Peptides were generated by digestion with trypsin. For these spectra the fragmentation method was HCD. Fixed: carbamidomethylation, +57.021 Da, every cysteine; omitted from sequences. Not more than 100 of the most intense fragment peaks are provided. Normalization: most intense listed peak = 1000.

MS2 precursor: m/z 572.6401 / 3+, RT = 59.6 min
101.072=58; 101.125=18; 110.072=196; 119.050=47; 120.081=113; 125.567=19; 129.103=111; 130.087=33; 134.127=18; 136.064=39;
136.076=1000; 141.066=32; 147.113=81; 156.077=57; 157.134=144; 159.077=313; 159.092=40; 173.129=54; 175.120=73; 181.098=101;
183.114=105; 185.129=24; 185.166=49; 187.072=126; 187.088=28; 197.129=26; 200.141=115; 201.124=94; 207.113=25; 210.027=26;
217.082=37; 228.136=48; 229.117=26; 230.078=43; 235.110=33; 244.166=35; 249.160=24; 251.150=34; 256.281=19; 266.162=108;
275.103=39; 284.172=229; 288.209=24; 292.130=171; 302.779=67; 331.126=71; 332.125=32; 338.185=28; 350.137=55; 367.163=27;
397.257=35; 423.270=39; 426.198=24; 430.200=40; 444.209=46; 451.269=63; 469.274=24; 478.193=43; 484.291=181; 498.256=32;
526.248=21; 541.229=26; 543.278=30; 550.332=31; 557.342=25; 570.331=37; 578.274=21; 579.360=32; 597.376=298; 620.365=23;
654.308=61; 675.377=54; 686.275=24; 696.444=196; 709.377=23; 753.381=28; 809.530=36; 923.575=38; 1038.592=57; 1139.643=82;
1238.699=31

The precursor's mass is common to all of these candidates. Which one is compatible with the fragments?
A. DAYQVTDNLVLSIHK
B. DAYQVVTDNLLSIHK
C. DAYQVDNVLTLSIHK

The answer is A. The b and y ion matches total 15 for A, 11 for B and 11 for C.

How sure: 99%
Marked peaks:
| m/z | ion |
|---|---|
| 136.076 | Imm-Y |
| 159.077 | a2 |
| 597.376 | y5 |
| 284.172 | y2 |
| 110.072 | Imm-H |
| 696.444 | y6 |
| 484.291 | y4 |
| 292.130 | YQ internal |
| 187.072 | b2 |
| 200.141 | QV-28 internal |
| 129.103 | y1-18 |
| 266.162 | y2-18 |
| 183.114 | VT-18 internal |
| 201.124 | VT internal |
| 1139.643 | y10 |
| 147.113 | y1 |
| 331.126 | TDN internal |
| 451.269 | LSIH internal |
| 101.072 | Imm-Q |
| 1038.592 | y9 |
| 350.137 | b3 |
| 675.377 | y12-17(2+) |
| 173.129 | VT-28 internal |
| 228.136 | QV internal |
| 444.209 | QVTD internal |
| 230.078 | DN internal |
| 478.193 | b4 |
| 923.575 | y8 |
| 217.082 | TD internal |
| 570.331 | y10(2+) |
| 809.530 | y7 |
| 397.257 | y3 |
| 251.150 | IH internal |
| 130.087 | y1-17 |
| 235.110 | AY internal |
| 579.360 | y5-18 |
| 332.125 | b3-18 |
| 1238.699 | y11 |
| 338.185 | SIH internal |
| 207.113 | AY-28 internal |